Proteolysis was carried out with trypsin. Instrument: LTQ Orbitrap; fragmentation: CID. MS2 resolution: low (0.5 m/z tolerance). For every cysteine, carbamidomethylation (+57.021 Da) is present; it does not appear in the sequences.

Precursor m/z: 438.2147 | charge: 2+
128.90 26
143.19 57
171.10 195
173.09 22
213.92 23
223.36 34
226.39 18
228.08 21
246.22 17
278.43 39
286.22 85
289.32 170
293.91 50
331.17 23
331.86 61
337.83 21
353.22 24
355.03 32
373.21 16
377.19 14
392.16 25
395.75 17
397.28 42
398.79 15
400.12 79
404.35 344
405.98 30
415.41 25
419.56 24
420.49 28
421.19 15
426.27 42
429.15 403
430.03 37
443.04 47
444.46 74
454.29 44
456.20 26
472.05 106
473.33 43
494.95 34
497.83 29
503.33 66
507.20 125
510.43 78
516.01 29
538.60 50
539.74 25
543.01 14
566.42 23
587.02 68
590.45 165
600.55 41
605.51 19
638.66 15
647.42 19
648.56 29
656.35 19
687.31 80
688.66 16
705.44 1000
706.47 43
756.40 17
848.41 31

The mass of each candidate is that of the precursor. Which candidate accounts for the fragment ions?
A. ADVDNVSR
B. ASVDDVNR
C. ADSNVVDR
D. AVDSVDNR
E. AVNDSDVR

D, that is, AVDSVDNR. Per candidate, the matched b and y ions number 2 for A, 4 for B, 0 for C, 11 for D and 4 for E.

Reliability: very high
Identified fragments:
m/z 143.19: a2
m/z 171.10: b2
m/z 286.22: b3
m/z 289.32: y2
m/z 373.21: b4
m/z 404.35: y3
m/z 429.15: precursor-H2O^2+
m/z 454.29: b5-H2O
m/z 472.05: b5
m/z 503.33: y4
m/z 590.45: y5
m/z 687.31: y6-H2O
m/z 705.44: y6
m/z 706.47: y6 isotope